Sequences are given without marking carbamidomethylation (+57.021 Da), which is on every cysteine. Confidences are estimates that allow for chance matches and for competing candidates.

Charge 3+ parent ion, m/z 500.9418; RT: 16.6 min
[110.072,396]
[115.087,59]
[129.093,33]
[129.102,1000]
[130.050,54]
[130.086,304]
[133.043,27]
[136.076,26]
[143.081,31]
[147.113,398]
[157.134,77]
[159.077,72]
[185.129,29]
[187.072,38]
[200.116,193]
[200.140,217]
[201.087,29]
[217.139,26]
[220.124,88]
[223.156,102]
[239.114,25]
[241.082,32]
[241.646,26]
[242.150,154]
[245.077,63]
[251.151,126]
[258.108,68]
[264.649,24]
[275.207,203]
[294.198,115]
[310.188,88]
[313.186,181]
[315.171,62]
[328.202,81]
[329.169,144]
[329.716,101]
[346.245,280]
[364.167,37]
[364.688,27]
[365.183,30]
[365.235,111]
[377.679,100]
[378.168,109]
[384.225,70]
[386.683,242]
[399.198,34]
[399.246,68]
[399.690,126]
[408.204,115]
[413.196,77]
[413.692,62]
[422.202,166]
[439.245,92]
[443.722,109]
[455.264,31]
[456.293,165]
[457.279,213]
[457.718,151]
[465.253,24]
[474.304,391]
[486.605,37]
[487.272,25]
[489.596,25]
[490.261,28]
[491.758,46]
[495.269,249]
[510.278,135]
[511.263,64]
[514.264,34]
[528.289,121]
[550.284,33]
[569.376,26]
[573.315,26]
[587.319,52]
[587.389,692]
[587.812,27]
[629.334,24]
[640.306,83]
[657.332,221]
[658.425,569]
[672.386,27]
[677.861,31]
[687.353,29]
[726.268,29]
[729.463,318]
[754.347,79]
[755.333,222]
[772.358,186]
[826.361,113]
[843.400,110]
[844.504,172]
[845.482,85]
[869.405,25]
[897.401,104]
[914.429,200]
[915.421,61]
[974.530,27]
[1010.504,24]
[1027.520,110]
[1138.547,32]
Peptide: [Carbamyl]-RKAEEDAALQAKK (99%)
Error: -1.4 ppm; Matched intensity: 78%; Bonds covered: 11 of 12; Protein: Treacle protein (TCOF1, Q13428); Protein positions: 63-75; Observed mass: 1499.804 Da; Order not shown by the fragments: K2-A3
Annotated peaks:
internal AA-CO	115.087
y1-H2O	129.102
y1-NH3	130.086
internal AA	143.081
y1	147.113
internal AL-CO	157.134
internal DA-CO	159.077
internal AL	185.129
internal DA	187.072
b1	200.116
internal KA	200.140
internal AE	201.087
internal LQ	242.150
internal ED	245.077
internal DAA	258.108
b4++	264.649
y2	275.207
y5++	294.198
internal ALQ	313.186
b5++	329.169
y6++	329.716
y3	346.245
y7++	365.235
b6-H2O++	377.679
b6-NH3++	378.168
internal AALQ	384.225
b6++	386.683
b3	399.246
b7-H2O++	413.196
b7-NH3++	413.692
b7++	422.202
y4-H2O	456.293
y4-NH3	457.279
b8++	457.718
y4	474.304
y9++	487.272
precursor-NH3+++	495.269
b4-H2O	510.278
b4-NH3	511.263
b9++	514.264
b4	528.289
y5	587.389
a5	629.334
b5-NH3	640.306
b5	657.332
y6	658.425
b12++	677.861
y7	729.463
b6-H2O	754.347
b6-NH3	755.333
b6	772.358
b7-NH3	826.361
b7	843.400
b8-NH3	897.401
b8	914.429
b9	1027.520
b10-NH3	1138.547

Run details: The sample derives from Homo sapiens. The sample: strain: U2OS; treatment: hydroxyurea; time: 24 h; extract: His10-SUMO-2 conjugate purification (denaturing). Cleaved with trypsin. Fragmentation by HCD.